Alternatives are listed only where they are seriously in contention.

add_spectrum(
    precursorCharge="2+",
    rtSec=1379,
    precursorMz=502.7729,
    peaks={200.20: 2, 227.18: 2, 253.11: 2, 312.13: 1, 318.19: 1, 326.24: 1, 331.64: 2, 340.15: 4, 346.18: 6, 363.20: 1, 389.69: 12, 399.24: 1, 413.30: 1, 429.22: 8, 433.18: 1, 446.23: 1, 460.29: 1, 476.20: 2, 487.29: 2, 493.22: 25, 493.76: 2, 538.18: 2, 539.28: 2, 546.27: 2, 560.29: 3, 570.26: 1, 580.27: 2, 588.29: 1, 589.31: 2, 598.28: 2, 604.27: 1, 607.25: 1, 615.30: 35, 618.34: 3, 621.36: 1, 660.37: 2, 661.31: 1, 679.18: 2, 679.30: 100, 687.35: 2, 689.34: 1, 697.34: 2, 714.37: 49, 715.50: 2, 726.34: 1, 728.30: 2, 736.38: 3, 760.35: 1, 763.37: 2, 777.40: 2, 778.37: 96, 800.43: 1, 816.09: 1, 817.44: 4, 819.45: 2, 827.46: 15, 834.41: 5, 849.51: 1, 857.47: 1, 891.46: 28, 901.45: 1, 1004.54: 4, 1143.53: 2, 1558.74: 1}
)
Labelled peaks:
- y(3), 346.18
- y(4), 493.22
- y(5), 679.30
- y(5)++, 340.15
- y(6), 778.37
- y(6)++, 389.69
- y(7), 891.46
- y(7)++, 446.23
- b(2), 227.18
- b(3), 326.24
- y(4)-CH4SO, 429.22
- y(4)-NH3, 476.20
- y(5)-CH4SO, 615.30
- y(5)-NH3++, 331.64
- y(6)-CH4SO, 714.37
- y(7)-CH4SO, 827.46
- prec, 1004.54
- internal-LVW, 399.24
First choice: LLVWM(ox)GNR
Chance of being right: 0.99
Modifications: oxidation on M5; Formula: C45H73N13O11S; Monoisotopic mass: 1003.5273 Da; Error: +3.9 ppm; Share of listed intensity explained: 83%; Cleavages seen: 5 of 7; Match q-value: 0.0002; Order not shown by the fragments: G6-R8

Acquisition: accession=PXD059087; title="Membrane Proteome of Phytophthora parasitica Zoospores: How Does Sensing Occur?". The sample was sourced from Phytophthora nicotianae. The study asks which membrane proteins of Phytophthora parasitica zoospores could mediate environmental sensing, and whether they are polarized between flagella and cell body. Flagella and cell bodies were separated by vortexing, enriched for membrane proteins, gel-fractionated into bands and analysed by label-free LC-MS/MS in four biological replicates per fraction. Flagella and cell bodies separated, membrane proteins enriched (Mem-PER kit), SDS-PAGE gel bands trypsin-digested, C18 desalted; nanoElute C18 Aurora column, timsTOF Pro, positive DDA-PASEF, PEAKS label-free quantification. The sample: material: zoospore flagella membrane fraction; time: zoospore stage; medium: V8 liquid medium, then 2% water agar for 7 days, zoospores released in water; extract: membrane-enriched (Mem-PER), SDS-PAGE gel band in-gel tryptic digest. Proteolytic enzyme: trypsin. The measurements were made on timsTOF Pro.